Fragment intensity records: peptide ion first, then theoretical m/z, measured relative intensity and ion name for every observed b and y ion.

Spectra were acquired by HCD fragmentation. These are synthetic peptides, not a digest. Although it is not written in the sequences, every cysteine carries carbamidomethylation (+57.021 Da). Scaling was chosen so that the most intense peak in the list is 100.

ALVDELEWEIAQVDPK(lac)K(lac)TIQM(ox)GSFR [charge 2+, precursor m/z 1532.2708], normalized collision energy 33
175.119 37 y(1)+
185.128 18 b(2)+
284.197 19 b(3)+
466.241 31 y(4)+
528.266 32 b(5)+
641.350 23 b(6)+
770.393 54 b(7)+
956.472 81 b(8)+
1085.515 75 b(9)+
1452.752 100 y(11)+
1567.778 22 y(12)+

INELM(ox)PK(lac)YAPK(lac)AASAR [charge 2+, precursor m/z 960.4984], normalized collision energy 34
175.119 8 y(1)+
228.134 14 b(2)+
246.156 1 y(2)+
333.188 3 y(3)+
357.177 35 b(3)+
404.225 4 y(4)+
470.261 9 b(4)+
475.262 4 y(5)+
617.296 3 b(5)+
652.354 9 y(11)++
772.431 27 y(7)+
843.468 21 y(8)+
1006.532 23 y(9)+
1206.648 5 y(10)+
1303.700 100 y(11)+
1450.736 6 y(12)+

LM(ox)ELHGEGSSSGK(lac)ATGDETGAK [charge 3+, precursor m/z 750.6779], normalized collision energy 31
147.113 16 y(1)+
218.150 5 y(2)+
275.171 3 y(3)+
376.219 17 y(4)+
389.682 4 y(8)++
390.169 11 b(3)+
425.201 2 y(9)++
485.719 4 b(9)++
503.253 10 b(4)+
505.262 12 y(5)+
525.259 7 y(10)++
597.286 7 y(12)++
620.289 8 y(6)+
640.312 11 b(5)+
677.310 68 y(7)+
778.358 100 y(8)+
849.395 90 y(9)+
883.398 5 b(8)+
970.430 8 b(9)+
995.453 5 y(20)++
1049.511 7 y(10)+
1106.532 19 y(11)+
1144.494 11 b(11)+
1193.564 8 y(12)+
1201.515 10 b(12)+

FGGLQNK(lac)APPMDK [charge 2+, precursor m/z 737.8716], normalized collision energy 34
147.113 12 y(1)+
205.097 10 b(2)+
262.119 24 b(3)+
262.140 9 y(2)+
375.203 4 b(4)+
393.180 4 y(3)+
490.233 22 y(4)+
503.261 2 b(5)+
587.286 100 y(5)+
617.304 3 b(6)+
658.323 19 y(6)+
858.439 5 y(7)+
888.457 3 b(8)+
972.482 11 y(8)+
1100.541 6 y(9)+

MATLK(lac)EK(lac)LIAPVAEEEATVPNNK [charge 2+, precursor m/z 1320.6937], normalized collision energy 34
147.113 8 y(1)+
261.156 16 y(2)+
375.199 6 y(3)+
472.251 100 y(4)+
571.320 12 y(5)+
743.405 7 y(7)+
1300.638 7 y(12)+
1397.691 12 y(13)+
1468.728 7 y(14)+

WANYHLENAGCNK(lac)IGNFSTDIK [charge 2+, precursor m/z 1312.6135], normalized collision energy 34
147.113 50 y(1)+
258.124 25 b(2)+
260.197 100 y(2)+
372.167 54 b(3)+
375.224 29 y(3)+
476.271 30 y(4)+
535.230 13 b(4)+
563.304 50 y(5)+
672.289 54 b(5)+
710.372 22 y(6)+
785.373 46 b(6)+
881.436 75 y(8)+
914.416 34 b(7)+
994.520 23 y(9)+
1028.458 19 b(8)+
1099.496 21 b(9)+
1308.679 10 y(11)+

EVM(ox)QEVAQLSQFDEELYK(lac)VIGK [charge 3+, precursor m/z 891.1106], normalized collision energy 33
147.113 71 y(1)+
204.134 100 y(2)+
229.118 60 b(2)+
317.218 62 y(3)+
376.154 15 b(3)+
416.287 26 y(4)+
504.212 22 b(4)+
616.403 39 y(5)+
633.255 38 b(5)+
779.466 58 y(6)+
931.419 21 b(8)+
1412.731 18 y(11)+

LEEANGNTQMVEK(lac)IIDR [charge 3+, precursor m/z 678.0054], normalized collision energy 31
175.119 89 y(1)+
243.134 51 b(2)+
258.661 1 y(4)++
290.146 42 y(2)+
358.719 6 y(5)++
372.177 9 b(3)+
403.230 55 y(3)+
423.240 9 y(6)++
443.214 7 b(4)+
472.774 2 y(7)++
516.314 61 y(4)+
557.257 9 b(5)+
614.278 2 b(6)+
716.430 51 y(5)+
728.321 10 b(7)+
758.851 3 b(13)++
815.393 1 b(14)++
829.369 7 b(8)+
845.473 100 y(6)+
895.441 5 y(15)++
929.449 1 b(16)++
944.541 69 y(7)+
957.427 15 b(9)+
1075.582 44 y(8)+
1088.468 11 b(10)+
1203.640 5 y(9)+
1304.688 3 y(10)+
1316.579 1 b(12)+
1475.752 1 y(12)+

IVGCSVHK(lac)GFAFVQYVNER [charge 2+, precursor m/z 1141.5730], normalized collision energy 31
175.119 67 y(1)+
213.160 19 b(2)+
270.181 13 b(3)+
304.162 16 y(2)+
418.204 27 y(3)+
517.244 1 b(5)+
579.292 2 b(10)++
616.312 2 b(6)+
665.333 1 y(11)++
680.336 23 y(5)+
801.909 17 b(14)++
808.395 37 y(6)+
833.920 53 y(13)++
883.455 4 y(14)++
907.463 29 y(7)+
926.971 1 y(15)++
989.996 2 b(17)++
1010.509 53 b(9)+
1035.497 4 y(17)++
1054.532 26 y(8)+
1125.569 46 y(9)+
1157.577 7 b(10)+
1272.637 21 y(10)+
1329.659 100 y(11)+
1474.751 1 b(13)+
1529.775 74 y(12)+
1602.810 1 b(14)+
1666.834 32 y(13)+
1765.902 8 y(14)+
1852.934 1 y(15)+
2012.965 1 y(16)+

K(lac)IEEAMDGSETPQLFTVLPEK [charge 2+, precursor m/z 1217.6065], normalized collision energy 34
147.113 11 y(1)+
276.155 10 y(2)+
314.207 40 b(2)+
373.208 100 y(3)+
443.250 28 b(3)+
486.292 33 y(4)+
572.293 15 b(4)+
585.361 7 y(5)+
643.330 10 b(5)+
686.408 19 y(6)+
833.477 14 y(7)+
946.561 4 y(8)+
1171.672 30 y(10)+
1263.541 3 b(11)+
1272.720 8 y(11)+
1401.762 4 y(12)+
1488.794 4 y(13)+
1545.816 9 y(14)+
1660.843 6 y(15)+
1862.920 3 y(17)+

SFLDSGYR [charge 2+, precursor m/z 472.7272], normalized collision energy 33
175.119 16 y(1)+
235.108 33 b(2)+
338.182 2 y(2)+
348.192 1 b(3)+
395.204 6 y(3)+
463.219 1 b(4)+
482.236 85 y(4)+
597.263 75 y(5)+
710.347 100 y(6)+
857.415 3 y(7)+

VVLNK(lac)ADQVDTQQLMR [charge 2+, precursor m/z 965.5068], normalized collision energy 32
175.119 55 y(1)+
199.144 72 b(2)+
306.159 20 y(2)+
312.228 11 b(3)+
419.243 16 y(3)+
426.271 9 b(4)+
547.302 15 y(4)+
626.387 19 b(5)+
628.330 9 b(11)++
675.361 22 y(5)+
697.424 2 b(6)+
776.408 35 y(6)+
809.896 4 y(13)++
812.451 23 b(7)+
891.435 51 y(7)+
940.510 2 b(8)+
990.504 22 y(8)+
1118.562 26 y(9)+
1154.605 5 b(10)+
1233.589 63 y(10)+
1304.626 100 y(11)+
1504.742 8 y(12)+
1618.785 13 y(13)+
1731.869 19 y(14)+

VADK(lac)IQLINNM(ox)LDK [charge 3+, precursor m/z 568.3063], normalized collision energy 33
147.113 34 y(1)+
171.113 19 b(2)+
262.140 15 y(2)+
286.140 6 b(3)+
300.174 8 b(5)++
364.203 11 b(6)++
375.224 28 y(3)+
432.218 2 y(7)++
486.256 59 b(4)+
522.259 9 y(4)+
599.340 44 b(5)+
636.302 23 y(5)+
709.390 5 y(11)++
727.398 44 b(6)+
750.345 100 y(6)+
840.483 26 b(7)+
863.429 48 y(7)+
976.513 29 y(8)+
1104.572 5 y(9)+